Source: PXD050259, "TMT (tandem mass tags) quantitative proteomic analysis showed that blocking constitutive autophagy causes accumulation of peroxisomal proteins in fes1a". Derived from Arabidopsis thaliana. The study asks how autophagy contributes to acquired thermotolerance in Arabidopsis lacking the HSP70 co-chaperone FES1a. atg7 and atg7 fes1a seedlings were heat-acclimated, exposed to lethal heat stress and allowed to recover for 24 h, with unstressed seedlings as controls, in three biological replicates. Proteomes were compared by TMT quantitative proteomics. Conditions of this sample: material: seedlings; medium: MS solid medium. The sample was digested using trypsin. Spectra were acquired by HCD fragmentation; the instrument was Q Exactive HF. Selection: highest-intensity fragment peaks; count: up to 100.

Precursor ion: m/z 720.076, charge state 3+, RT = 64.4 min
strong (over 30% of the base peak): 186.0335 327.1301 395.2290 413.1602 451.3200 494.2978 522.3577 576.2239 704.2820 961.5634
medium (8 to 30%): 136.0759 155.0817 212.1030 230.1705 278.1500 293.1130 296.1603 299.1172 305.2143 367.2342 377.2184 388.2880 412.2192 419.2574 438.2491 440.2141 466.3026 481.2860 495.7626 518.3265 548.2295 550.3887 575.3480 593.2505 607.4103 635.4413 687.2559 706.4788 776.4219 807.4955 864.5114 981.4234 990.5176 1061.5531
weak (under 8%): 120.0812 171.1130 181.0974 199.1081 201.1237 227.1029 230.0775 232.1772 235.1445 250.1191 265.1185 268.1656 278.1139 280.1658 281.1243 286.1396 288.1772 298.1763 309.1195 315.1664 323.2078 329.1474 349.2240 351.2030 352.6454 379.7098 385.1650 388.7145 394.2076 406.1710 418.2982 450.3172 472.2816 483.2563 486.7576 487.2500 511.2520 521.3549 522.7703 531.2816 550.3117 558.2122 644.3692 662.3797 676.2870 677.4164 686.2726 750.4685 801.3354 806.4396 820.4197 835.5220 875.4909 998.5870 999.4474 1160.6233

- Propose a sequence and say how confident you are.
  (+304.21)-NVGSNVDAVYEVGVK(+304.21), probability 0.90

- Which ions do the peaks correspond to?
  136.0759: imm Y
286.1396: internal VDA
305.2143: cleaved tag
329.1474: internal NVD
419.2574: b1
451.3200: y1
518.3265: b2
550.3887: y2
575.3480: b3
607.4103: y3
644.3692: b4-H2O
662.3797: b4
706.4788: y4
776.4219: b5
835.5220: y5
875.4909: b6
990.5176: b7
998.5870: y6
1061.5531: b8
1160.6233: b9

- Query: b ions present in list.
  b1, b2, b3, b4, b5, b6, b7, b8 and b9.

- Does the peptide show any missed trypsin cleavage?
  Missed cleavages: none.

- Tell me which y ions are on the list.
  y1, y2, y3, y4, y5 and y6.

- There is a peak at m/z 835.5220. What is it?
  That peak, m/z 835.5220, is y5: the last 5 residues (EVGVK), charge 1+.